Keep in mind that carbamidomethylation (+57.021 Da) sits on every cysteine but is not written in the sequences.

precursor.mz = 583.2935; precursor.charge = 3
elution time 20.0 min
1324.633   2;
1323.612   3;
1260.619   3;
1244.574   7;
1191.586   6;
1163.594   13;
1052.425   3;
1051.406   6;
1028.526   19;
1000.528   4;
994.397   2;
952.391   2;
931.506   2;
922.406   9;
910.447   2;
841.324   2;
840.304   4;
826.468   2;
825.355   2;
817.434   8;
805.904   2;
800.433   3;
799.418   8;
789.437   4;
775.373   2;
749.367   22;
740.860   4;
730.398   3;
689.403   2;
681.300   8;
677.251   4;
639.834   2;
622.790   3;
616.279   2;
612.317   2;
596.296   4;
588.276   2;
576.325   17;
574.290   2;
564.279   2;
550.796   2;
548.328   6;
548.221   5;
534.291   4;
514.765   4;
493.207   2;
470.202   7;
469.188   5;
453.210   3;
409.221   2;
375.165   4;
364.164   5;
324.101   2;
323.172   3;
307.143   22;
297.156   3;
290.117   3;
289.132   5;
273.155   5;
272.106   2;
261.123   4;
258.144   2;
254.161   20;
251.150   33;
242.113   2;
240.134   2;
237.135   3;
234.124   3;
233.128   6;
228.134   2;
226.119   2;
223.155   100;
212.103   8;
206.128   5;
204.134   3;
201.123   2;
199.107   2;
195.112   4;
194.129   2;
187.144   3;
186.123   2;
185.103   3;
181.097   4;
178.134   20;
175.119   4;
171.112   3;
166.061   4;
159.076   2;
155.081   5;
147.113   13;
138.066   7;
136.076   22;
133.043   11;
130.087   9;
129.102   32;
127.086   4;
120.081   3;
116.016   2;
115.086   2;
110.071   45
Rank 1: HIPRPPQPGSPNYCK
Est. probability: 0.99
Monoisotopic mass: 1746.8624 Da
Cleavages seen: 9 of 14
Observed mass: 1746.859 Da
Peak annotations:
147.113 → y1
307.143 → y2
470.202 → y3
681.300 → y5
825.355 → y7
922.406 → y8
1244.574 → y11
622.790 → y11²⁺
749.367 → y13²⁺
805.904 → y14²⁺
251.150 → b2
826.468 → b7
534.291 → b10²⁺
639.834 → b12²⁺
129.102 → y1-H2O
130.087 → y1-NH3
289.132 → y2-H2O
290.117 → y2-NH3
740.860 → y13-NH3²⁺
223.155 → a2
127.086 → int. PG-CO
155.081 → int. PG
195.112 → int. PP
212.103 → int. PN
226.119 → int. PQ
242.113 → int. PGS
254.161 → int. PR
323.172 → int. PPQ
324.101 → int. YC
375.165 → int. PNY
453.210 → int. PGSPN
564.279 → int. PPQPGS
576.325 → int. PRPPQ
110.071 → imm. H
133.043 → imm. C(cam)
136.076 → imm. Y

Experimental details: Sample conditions: run type: standard. Fragmentation type: HCD. Material: synthetic peptides.